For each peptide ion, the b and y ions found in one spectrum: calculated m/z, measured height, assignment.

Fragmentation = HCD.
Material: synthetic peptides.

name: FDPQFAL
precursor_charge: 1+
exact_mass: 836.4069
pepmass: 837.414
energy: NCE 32
mass: [203.139,263.103,350.207,360.155,478.266,488.214,575.319,635.282,690.346,706.320]
rel: [67,166,117,100,83,599,999,549,17,300]
label: ["y(2)","b(2)","y(3)","b(3)","y(4)","b(4)","y(5)","b(5)","y(6)","b(6)"]

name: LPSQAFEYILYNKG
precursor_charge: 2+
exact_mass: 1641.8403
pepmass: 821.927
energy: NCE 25
mass: [204.134,211.144,298.176,318.177,426.235,481.241,497.272,594.325,644.340,673.343,707.409,716.859,765.385,773.383,784.411,870.472,936.446,999.515,1049.530,1146.583,1162.614,1217.620,1325.678,1345.679,1432.711,1439.721,1529.763]
rel: [290,160,100,380,150,380,230,350,80,30,110,40,999,130,40,160,250,160,400,320,290,240,110,80,240,70,30]
label: ["y(2)","b(2)","b(3)","y(3)","b(4)","y(4)","b(5)","y(5)","b(6)","y(11) 2+","y(6)","y(12) 2+","y(13) 2+","b(7)","b(13) 2+","y(7)","b(8)","y(8)","b(9)","y(9)","b(10)","y(10)","b(11)","y(11)","y(12)","b(12)","y(13)"]

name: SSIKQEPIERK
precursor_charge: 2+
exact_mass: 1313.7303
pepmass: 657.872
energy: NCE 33
mass: [147.113,175.071,288.155,303.214,416.250,432.257,450.251,514.298,544.309,570.840,584.820,614.356,642.393,673.352,771.436,883.488,899.495,1012.531,1027.589,1140.674]
rel: [20,80,40,140,60,60,110,709,170,220,90,70,709,210,559,60,999,50,350,50]
label: ["y(1)","b(2)","b(3)","y(2)","b(4)","y(3)","y(7) 2+","y(8) 2+","b(5)","y(9) 2+","b(10) 2+","y(10) 2+","y(5)","b(6)","y(6)","b(8)","y(7)","b(9)","y(8)","y(9)"]

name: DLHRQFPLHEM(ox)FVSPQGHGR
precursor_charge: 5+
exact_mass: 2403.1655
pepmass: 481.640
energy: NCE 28
mass: [175.119,185.103,213.614,229.118,232.140,261.643,277.643,325.672,326.170,366.177,369.199,369.686,382.205,399.206,419.220,420.865,425.219,426.221,447.733,466.551,474.231,492.754,504.275,522.278,523.254,536.596,554.279,556.277,566.272,572.804,585.287,585.619,637.325,650.337,651.332,679.332,699.323,710.843,738.364,784.377,797.405,833.912,837.433,877.428,877.925,1007.542]
rel: [50,150,90,50,200,50,20,140,519,70,220,310,50,120,80,10,130,999,30,20,180,80,70,50,170,110,210,30,20,110,230,250,70,40,410,40,50,190,230,310,80,110,20,80,60,70]
label: ["y(1)","y(3) 2+","y(4) 2+","b(2)","y(2)","b(4) 2+","y(5) 2+","b(5) 2+","y(6) 2+","b(3)","y(3)","y(7) 2+","b(9) 3+","b(6) 2+","y(8) 2+","y(11) 3+","b(10) 3+","y(4)","b(7) 2+","y(12) 3+","b(11) 3+","y(9) 2+","b(8) 2+","b(4)","b(12) 3+","y(14) 3+","y(5)","b(13) 3+","y(10) 2+","b(9) 2+","b(14) 3+","y(15) 3+","b(10) 2+","b(5)","y(6)","b(17) 3+","y(12) 2+","b(11) 2+","y(7)","b(12) 2+","b(6)","b(13) 2+","y(8)","b(14) 2+","y(15) 2+","b(8)"]

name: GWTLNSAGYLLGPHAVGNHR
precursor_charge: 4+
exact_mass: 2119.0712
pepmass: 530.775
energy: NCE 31
mass: [175.119,244.108,312.178,345.156,353.193,395.707,444.233,445.242,458.240,472.744,483.242,529.286,572.283,582.311,585.828,653.348,659.315,667.360,695.871,731.389,774.905,787.373,790.407,831.927,887.459,888.469,944.481,950.437,1057.565,1170.649]
rel: [120,380,30,110,20,160,250,30,20,679,170,999,20,190,609,210,70,200,939,210,160,30,80,240,110,70,260,20,80,20]
label: ["y(1)","b(2)","y(2)","b(3)","y(10) 3+","y(7) 2+","y(8) 2+","y(12) 3+","b(4)","y(9) 2+","y(4)","y(10) 2+","b(5)","y(5)","y(11) 2+","y(6)","b(6)","y(12) 2+","y(13) 2+","y(14) 2+","y(15) 2+","b(8)","y(7)","y(16) 2+","y(8)","y(17) 2+","y(9)","b(9)","y(10)","y(11)"]

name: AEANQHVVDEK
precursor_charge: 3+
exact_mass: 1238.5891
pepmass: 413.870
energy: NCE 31
mass: [147.113,201.087,272.124,276.155,363.693,391.182,427.722,484.743,490.251,520.262,584.783,589.319,726.378,854.437]
rel: [353,632,15,999,44,309,44,162,382,382,103,309,397,59]
label: ["y(1)","b(2)","b(3)","y(2)","y(6) 2+","y(3)","y(7) 2+","y(8) 2+","y(4)","y(9) 2+","y(10) 2+","y(5)","y(6)","y(7)"]

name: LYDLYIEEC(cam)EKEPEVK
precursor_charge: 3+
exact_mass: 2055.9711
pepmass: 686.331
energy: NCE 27
mass: [147.113,246.181,277.155,392.182,472.277,505.266,509.747,574.269,601.319,638.790,668.329,695.332,729.414,776.864,833.406,858.457,890.919,972.451,1018.487,1147.530,1276.573,1389.657]
rel: [60,140,240,490,190,60,10,30,40,130,30,280,30,450,260,20,999,280,50,60,100,40]
label: ["y(1)","y(2)","b(2)","b(3)","y(4)","b(4)","y(8) 2+","y(9) 2+","y(5)","y(10) 2+","b(5)","y(11) 2+","y(6)","y(12) 2+","y(13) 2+","y(7)","y(14) 2+","y(15) 2+","y(8)","y(9)","y(10)","y(11)"]

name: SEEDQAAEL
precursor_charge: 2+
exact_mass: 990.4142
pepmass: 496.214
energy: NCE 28
mass: [132.102,217.082,261.145,332.182,346.124,403.219,461.151,531.277,589.210,660.247,731.284,860.327]
rel: [999,210,170,50,120,30,110,30,250,579,290,140]
label: ["y(1)","b(2)","y(2)","y(3)","b(3)","y(4)","b(4)","y(5)","b(5)","b(6)","b(7)","b(8)"]

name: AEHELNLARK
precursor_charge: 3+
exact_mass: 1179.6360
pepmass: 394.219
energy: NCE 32
mass: [147.113,244.171,303.214,338.146,374.251,467.188,487.335,490.785,580.273,601.378,694.315,714.462,843.505]
rel: [80,100,160,450,999,519,639,210,270,270,190,220,300]
label: ["y(1)","y(4) 2+","y(2)","b(3)","y(3)","b(4)","y(4)","y(8) 2+","b(5)","y(5)","b(6)","y(6)","y(7)"]

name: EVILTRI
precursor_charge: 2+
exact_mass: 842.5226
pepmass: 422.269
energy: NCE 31
mass: [132.102,229.118,288.203,308.213,342.202,389.251,502.335,615.419,714.487]
rel: [30,120,50,10,10,619,999,669,20]
label: ["y(1)","b(2)","y(2)","y(5) 2+","b(3)","y(3)","y(4)","y(5)","y(6)"]

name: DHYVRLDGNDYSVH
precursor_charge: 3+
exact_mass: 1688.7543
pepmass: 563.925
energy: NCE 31
mass: [156.077,253.093,253.124,255.145,336.167,342.177,392.709,416.156,450.222,505.241,535.754,593.268,637.810,671.326,674.799,718.315,719.341,784.410,787.871,791.332,906.359]
rel: [999,350,50,60,70,40,70,70,220,50,30,110,60,60,30,100,240,30,60,170,30]
label: ["y(1)","b(2)","y(4) 2+","y(2)","b(5) 2+","y(3)","b(6) 2+","b(3)","b(7) 2+","y(4)","b(9) 2+","b(10) 2+","y(11) 2+","b(5)","b(11) 2+","b(12) 2+","y(12) 2+","b(6)","y(13) 2+","y(7)","y(8)"]

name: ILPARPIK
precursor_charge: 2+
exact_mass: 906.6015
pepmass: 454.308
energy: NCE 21
mass: [227.175,341.224,397.766,681.441]
rel: [220,999,50,539]
label: ["b(2)","y(6) 2+","y(7) 2+","y(6)"]